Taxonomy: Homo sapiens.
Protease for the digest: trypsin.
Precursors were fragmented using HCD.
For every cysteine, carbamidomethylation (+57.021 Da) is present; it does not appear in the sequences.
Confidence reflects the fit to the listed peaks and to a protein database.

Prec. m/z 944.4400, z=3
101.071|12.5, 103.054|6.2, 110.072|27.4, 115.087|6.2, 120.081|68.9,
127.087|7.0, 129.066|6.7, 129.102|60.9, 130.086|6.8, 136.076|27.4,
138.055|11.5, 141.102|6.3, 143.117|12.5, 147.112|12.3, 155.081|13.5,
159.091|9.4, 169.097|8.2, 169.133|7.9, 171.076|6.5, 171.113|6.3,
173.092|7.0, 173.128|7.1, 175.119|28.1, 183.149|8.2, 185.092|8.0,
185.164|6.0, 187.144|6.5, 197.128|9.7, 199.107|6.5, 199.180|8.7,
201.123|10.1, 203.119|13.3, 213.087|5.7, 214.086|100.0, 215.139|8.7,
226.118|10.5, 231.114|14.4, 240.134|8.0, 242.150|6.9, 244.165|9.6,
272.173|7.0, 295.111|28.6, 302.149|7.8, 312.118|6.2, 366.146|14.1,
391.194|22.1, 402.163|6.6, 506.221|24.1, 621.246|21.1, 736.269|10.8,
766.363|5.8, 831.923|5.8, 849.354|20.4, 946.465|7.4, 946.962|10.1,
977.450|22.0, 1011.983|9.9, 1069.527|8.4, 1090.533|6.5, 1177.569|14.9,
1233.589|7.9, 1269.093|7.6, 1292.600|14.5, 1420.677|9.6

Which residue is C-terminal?
R, arginine.

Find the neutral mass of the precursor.
2830.298 Da, which is the difference m/z − 1.00728 multiplied by 3.

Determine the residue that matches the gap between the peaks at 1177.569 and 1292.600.
Gap: 115.031 | Match: aspartate (D) | Residue mass: 115.027

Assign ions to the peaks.
175.119: y1, 391.194: y3, 506.221: y4, 621.246: y5, 736.269: y6, 849.354: y7, 977.450: y8, 1090.533: y9, 1177.569: y10, 1292.600: y11, 1420.677: y12, 946.465: y16++, 1011.983: y17++, 1233.589: y21++, 1269.093: y22++, 295.111: b2, 366.146: b3, 766.363: y13-NH3++, 231.114: b2-CH4SO, 302.149: b3-CH4SO, 402.163: ATND internal, 101.071: Imm-Q, 120.081: Imm-F, 946.962: y16++ M+1

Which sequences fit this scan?
FM[+15.9949]ATNDLMTELQKDSIKLDDDSER
Confidence: 0.99

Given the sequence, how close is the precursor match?
Compared with the calculated m/z (944.4406), the error amounts to -0.7 ppm.

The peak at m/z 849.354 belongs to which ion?
The m/z 849.354 peak is y7, meaning the last 7 residues (LDDDSER), charge 1+.

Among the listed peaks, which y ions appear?
y1, y3, y4, y5, y6, y7, y8, y9, y10, y11, y12, y16, y17, y21 and y22.